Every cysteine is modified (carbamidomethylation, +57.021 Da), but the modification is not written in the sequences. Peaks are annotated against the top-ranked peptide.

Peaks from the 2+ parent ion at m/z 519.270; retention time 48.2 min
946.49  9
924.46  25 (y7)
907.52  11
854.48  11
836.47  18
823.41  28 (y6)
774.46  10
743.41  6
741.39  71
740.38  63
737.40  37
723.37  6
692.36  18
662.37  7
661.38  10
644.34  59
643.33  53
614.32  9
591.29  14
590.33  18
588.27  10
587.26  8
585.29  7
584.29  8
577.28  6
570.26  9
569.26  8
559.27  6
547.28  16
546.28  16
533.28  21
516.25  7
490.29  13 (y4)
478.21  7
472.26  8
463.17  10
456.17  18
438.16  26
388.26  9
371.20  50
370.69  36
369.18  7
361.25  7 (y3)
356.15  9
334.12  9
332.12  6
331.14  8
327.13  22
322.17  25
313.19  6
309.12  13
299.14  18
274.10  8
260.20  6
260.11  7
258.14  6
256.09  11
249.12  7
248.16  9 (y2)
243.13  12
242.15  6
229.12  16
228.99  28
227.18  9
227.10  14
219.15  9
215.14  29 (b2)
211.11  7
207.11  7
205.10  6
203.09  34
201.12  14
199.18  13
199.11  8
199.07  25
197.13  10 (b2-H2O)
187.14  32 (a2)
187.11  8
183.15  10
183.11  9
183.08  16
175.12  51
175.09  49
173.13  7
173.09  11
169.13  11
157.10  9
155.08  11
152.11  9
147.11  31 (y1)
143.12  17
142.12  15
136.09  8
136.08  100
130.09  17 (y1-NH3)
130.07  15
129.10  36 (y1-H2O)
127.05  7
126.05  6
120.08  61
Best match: LTM[+15.9949]WELTK (prob. 0.80) / LTMW[+15.9949]ELTK (prob. 0.10)
Positional isomers that this scan does not fully resolve.
Another precursor seems to contribute: MAVFMAGAIK, 2+, precursor 519.78. Ions: b2 203.09, y2 260.20, y4 388.26, y6 590.33, y7 737.40, y8 836.47, y9 907.52

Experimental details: Sample conditions: organism: Metallosphaera javensis; material: whole cells; treatment: none (host monoculture). The peptides result from digestion with trypsin. Spectra were acquired by HCD fragmentation; the instrument was Orbitrap Exploris 480.